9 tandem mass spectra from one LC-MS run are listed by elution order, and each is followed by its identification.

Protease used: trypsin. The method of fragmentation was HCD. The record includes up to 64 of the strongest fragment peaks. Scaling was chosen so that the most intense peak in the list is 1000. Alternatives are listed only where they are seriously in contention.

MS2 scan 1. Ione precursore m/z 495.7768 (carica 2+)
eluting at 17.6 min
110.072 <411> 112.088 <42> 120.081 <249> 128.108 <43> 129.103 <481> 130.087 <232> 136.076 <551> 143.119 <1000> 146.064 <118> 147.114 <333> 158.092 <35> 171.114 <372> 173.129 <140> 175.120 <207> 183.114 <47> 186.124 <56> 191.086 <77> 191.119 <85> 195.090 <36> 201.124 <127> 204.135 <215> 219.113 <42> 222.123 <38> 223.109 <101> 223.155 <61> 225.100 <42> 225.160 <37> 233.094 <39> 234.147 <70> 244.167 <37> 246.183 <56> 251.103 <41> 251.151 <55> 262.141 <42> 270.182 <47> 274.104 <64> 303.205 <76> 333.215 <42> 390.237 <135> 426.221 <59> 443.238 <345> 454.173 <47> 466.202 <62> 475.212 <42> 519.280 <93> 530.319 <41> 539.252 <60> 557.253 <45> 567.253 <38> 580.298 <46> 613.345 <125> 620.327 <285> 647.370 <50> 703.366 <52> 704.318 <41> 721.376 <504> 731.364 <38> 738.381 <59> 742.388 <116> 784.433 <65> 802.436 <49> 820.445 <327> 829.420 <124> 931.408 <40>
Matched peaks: 147.11 y1, 246.18 y2, 333.22 y3, 390.24 y4, 519.28 y5, 620.33 y6, 721.38 y7, 820.45 y8, 171.11 b2, 270.18 b3, 129.10 y1-H2O, 130.09 y1-NH3, 703.37 y7-H2O, 802.44 y8-H2O, 143.12 a2, 173.13 int. VT-CO, 183.11 int. VT-H2O, 201.12 int. VT, 274.10 int. EGS
Call: GIVTTEGSVK
Assignment confidence: 0.99
Alternative assignments: -
Probably co-isolated: YSEGIPGNR (2+), giving 175.12 y1, 251.10 b2, 443.24 y4, 613.35 y6, 742.39 y7, 829.42 y8

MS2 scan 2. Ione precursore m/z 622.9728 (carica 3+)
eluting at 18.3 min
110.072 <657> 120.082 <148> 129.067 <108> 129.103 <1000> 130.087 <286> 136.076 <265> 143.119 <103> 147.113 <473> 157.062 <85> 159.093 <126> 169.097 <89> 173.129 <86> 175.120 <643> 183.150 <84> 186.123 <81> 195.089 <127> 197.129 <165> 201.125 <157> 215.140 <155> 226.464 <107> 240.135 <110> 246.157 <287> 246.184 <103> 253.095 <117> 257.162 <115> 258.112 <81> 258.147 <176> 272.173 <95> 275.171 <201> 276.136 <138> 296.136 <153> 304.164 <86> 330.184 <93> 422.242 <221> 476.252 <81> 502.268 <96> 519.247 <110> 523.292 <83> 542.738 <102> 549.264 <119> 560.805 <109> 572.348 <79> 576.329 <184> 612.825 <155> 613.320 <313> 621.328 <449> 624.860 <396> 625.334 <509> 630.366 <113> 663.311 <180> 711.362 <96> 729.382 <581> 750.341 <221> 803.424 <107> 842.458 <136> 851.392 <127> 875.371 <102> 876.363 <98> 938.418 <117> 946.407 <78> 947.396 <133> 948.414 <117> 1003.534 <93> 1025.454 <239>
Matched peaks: 175.12 y1, 246.16 y2, 549.26 y5, 663.31 y6, 750.34 y7, 851.39 y8, 938.42 y9, 1025.45 y10, 519.25 b5, 729.38 b7, 842.46 b8, 711.36 b7-H2O
Call: KDTSSPLISSTSNTSDAR
Assignment confidence: 0.99
Alternative assignments: -

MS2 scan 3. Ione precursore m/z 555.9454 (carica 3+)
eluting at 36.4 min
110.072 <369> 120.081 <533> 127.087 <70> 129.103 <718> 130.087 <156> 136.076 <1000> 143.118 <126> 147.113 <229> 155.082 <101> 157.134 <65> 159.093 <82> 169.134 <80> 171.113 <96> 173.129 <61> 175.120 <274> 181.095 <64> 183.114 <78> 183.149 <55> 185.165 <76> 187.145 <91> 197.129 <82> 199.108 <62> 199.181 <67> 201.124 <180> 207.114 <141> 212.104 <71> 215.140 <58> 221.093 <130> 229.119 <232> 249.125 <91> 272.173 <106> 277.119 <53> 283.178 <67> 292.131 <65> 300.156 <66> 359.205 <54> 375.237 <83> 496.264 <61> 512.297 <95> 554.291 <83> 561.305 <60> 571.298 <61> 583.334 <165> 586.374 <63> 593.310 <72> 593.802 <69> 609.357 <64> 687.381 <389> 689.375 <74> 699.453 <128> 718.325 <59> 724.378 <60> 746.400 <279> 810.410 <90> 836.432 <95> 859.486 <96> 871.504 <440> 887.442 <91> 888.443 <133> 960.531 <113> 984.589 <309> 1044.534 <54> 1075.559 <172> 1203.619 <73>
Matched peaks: 175.12 y1, 375.24 y3, 512.30 y4, 583.33 y5, 746.40 y6, 859.49 y7, 960.53 y8, 1075.56 y9, 1203.62 y10, 229.12 b2, 300.16 b3, 593.31 y10-H2O 2+, 593.80 y10-NH3 2+, 201.12 a2, 110.07 immonium H, 136.08 immonium Y
Call: IDAYQDTLYAHSLR
Assignment confidence: 0.99
Alternative assignments: -

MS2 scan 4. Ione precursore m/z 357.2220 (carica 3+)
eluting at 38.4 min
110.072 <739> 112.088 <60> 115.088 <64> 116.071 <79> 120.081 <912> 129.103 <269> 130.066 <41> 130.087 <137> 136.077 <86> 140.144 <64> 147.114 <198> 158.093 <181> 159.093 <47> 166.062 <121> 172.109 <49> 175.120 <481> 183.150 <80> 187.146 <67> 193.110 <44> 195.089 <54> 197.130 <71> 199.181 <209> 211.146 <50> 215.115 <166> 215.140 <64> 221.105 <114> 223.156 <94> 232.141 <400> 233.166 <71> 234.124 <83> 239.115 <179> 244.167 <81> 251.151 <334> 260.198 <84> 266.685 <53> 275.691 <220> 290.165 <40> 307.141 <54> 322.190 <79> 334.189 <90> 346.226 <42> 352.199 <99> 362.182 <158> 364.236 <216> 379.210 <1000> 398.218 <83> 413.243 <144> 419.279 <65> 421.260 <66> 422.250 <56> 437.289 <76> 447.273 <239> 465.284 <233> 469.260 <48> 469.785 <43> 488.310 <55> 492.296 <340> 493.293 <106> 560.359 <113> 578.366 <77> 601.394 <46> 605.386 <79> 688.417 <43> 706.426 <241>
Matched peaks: 175.12 y1, 232.14 y2, 379.21 y3, 492.30 y4, 605.39 y5, 706.43 y6, 422.25 y7 2+, 364.24 b3, 465.28 b4, 578.37 b5, 346.23 b6 2+, 158.09 y1-NH3, 215.12 y2-NH3, 362.18 y3-NH3, 688.42 y6-H2O, 413.24 y7-H2O 2+, 469.79 y8-H2O 2+, 447.27 b4-H2O, 560.36 b5-H2O, 199.18 a2, 437.29 a4, 187.15 int. TI-CO, 197.13 int. TI-H2O, 215.14 int. TI, 221.11 int. HT-H2O, 223.16 int. LH-CO, 239.12 int. HT, 251.15 int. LH, 334.19 int. LHT-H2O, 352.20 int. LHT, 110.07 immonium H, 112.09 immonium R-NH3, 120.08 immonium F
Call: LLHTILFGR
Assignment confidence: 0.99
Alternative assignments: -

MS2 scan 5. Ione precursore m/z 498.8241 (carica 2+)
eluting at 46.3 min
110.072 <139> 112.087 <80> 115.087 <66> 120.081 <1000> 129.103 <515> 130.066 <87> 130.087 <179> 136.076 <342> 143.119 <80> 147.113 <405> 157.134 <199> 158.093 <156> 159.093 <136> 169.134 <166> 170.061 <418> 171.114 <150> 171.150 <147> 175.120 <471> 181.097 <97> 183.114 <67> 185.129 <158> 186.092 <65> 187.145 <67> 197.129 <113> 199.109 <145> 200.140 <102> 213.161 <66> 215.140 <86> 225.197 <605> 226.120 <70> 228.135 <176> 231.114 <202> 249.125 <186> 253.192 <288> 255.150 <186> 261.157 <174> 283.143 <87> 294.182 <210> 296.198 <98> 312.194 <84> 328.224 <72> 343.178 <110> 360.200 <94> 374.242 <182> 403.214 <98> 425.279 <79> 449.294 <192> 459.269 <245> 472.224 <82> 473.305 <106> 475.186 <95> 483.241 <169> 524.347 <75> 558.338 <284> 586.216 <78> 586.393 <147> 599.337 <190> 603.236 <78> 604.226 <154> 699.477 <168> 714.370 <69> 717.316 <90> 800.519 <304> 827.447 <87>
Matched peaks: 147.11 y1, 261.16 y2, 374.24 y3, 473.31 y4, 586.39 y5, 699.48 y6, 800.52 y7, 449.29 y8 2+, 197.13 b2, 524.35 b5, 129.10 y1-H2O, 130.09 y1-NH3, 169.13 a2
Call: VPTLLVLNK
Assignment confidence: 0.99
Alternative assignments: -

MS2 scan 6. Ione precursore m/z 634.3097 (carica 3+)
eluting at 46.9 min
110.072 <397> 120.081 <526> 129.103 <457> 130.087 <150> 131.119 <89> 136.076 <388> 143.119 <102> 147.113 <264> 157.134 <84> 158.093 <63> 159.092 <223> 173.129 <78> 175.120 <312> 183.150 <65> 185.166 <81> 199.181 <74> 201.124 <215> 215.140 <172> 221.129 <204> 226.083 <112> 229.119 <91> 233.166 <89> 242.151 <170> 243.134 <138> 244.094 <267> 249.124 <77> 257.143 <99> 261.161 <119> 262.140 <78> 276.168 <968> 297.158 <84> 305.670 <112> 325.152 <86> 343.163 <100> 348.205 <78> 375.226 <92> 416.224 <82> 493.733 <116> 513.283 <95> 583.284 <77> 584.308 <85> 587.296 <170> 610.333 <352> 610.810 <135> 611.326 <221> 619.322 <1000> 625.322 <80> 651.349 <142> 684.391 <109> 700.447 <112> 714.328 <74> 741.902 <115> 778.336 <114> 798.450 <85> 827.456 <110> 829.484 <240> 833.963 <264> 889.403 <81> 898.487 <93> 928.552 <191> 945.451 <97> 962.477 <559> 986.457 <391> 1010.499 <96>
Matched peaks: 175.12 y1, 416.22 y4, 513.28 y5, 257.14 y5 2+, 610.33 y6, 305.67 y6 2+, 778.34 b7, 158.09 y1-NH3, 297.16 y6-NH3 2+, 136.08 immonium Y
Call: APDPYYAPPYGVPPPGSR
Assignment confidence: 0.90
Alternative assignments: -

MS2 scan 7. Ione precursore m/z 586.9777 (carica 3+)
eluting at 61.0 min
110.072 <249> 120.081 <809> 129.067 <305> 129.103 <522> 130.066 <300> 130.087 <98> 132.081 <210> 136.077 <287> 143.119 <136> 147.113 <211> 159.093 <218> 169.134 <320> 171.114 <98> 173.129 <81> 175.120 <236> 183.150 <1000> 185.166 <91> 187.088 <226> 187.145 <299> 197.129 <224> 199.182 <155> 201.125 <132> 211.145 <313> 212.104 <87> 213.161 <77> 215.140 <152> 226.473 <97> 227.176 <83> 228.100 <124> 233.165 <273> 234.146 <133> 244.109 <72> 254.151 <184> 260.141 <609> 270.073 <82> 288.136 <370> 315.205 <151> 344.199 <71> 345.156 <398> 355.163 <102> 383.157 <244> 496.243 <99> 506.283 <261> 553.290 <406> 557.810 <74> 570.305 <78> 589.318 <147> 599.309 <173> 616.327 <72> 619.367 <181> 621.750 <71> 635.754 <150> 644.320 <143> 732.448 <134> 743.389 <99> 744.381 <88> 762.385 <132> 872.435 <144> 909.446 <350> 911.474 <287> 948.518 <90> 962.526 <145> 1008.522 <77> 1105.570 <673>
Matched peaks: 147.11 y1, 234.15 y2, 599.31 y5, 762.39 y6, 909.45 y7, 1008.52 y8, 1105.57 y9, 553.29 y9 2+, 288.14 b2, 345.16 b3, 129.10 y1-H2O, 130.09 y1-NH3, 744.38 y6-H2O, 496.24 y8-NH3 2+, 260.14 a2, 254.15 int. GVP, 344.20 int. PVF, 644.32 int. PVFYH, 743.39 int. PVFYHV, 110.07 immonium H, 120.08 immonium F, 136.08 immonium Y, 159.09 immonium W
Call: TWGVPIPVFYHVESK
Assignment confidence: 0.99
Alternative assignments: -

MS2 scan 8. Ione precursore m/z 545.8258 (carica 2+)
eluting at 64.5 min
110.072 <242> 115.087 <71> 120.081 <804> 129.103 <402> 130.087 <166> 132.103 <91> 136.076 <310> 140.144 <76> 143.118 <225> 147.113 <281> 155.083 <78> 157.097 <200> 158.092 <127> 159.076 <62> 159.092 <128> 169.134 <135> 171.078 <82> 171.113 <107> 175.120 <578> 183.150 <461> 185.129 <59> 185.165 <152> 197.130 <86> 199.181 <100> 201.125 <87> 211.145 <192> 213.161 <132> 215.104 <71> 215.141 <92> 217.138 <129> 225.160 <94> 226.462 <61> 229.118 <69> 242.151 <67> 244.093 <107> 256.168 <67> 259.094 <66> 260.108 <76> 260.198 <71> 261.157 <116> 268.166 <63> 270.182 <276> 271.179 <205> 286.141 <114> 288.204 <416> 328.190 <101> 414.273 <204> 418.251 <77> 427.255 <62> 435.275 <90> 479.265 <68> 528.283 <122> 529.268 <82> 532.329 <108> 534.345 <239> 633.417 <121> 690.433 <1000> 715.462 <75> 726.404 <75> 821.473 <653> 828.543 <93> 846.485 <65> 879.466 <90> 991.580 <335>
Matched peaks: 175.12 y1, 288.20 y2, 435.28 y3, 534.35 y4, 633.42 y5, 690.43 y6, 821.47 y7, 991.58 y9, 157.10 b2, 270.18 b3, 158.09 y1-NH3, 271.18 y2-NH3, 418.25 y3-NH3, 129.10 a2, 143.12 int. GL-CO, 171.11 int. GL, 256.17 int. GVV, 120.08 immonium F
Call: VGLMGVVFLR
Assignment confidence: 0.99
Alternative assignments: -

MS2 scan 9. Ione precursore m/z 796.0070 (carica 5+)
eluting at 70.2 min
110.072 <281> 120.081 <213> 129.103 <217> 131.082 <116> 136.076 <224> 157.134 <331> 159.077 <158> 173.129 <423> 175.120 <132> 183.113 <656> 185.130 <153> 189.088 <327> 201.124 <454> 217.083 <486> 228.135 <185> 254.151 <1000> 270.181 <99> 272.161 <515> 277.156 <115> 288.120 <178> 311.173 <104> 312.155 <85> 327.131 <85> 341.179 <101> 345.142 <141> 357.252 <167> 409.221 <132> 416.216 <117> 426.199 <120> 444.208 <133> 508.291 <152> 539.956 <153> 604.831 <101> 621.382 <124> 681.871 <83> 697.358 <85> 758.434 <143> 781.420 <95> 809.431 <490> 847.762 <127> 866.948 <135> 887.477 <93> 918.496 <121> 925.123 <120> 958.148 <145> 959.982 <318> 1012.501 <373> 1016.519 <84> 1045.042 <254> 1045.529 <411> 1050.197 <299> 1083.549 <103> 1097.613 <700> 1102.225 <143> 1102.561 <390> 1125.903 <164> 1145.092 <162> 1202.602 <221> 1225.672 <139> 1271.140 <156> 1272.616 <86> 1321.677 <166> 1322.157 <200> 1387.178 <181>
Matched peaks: 175.12 y1, 409.22 y3, 508.29 y4, 621.38 y5, 758.43 y6, 887.48 y7, 1097.61 y9, 1225.67 y10, 681.87 y11 2+, 809.43 y14 2+, 539.96 y14 3+, 866.95 y15 2+, 959.98 y17 2+, 1016.52 y18 2+, 1045.04 y19 2+, 1145.09 y21 2+, 1202.60 y22 2+, 1271.14 y23 2+, 847.76 y23 3+, 1387.18 y25 2+, 925.12 y25 3+, 958.15 y26 3+, 1012.50 y27 3+, 1050.20 y28 3+, 1102.23 y30 3+, 1125.90 y31 3+, 201.12 b2, 272.16 b3, 604.83 y10-NH3 2+, 183.11 b2-H2O, 254.15 b3-H2O, 173.13 a2, 131.08 int. SA-CO, 157.13 int. AL-CO, 159.08 int. SA, 185.13 int. AL, 189.09 int. SE-CO, 217.08 int. SE, 228.14 int. AGV, 270.18 int. GVI, 277.16 int. IY, 288.12 int. SEA, 345.14 int. SEAG, 110.07 immonium H, 120.08 immonium F, 136.08 immonium Y, 1102.56 y30 3+ 13C
Call: ISALSEAGVIYVMTHDSIGLGEDGPTHQPIEHLVSFR
Assignment confidence: 0.99
Alternative assignments: -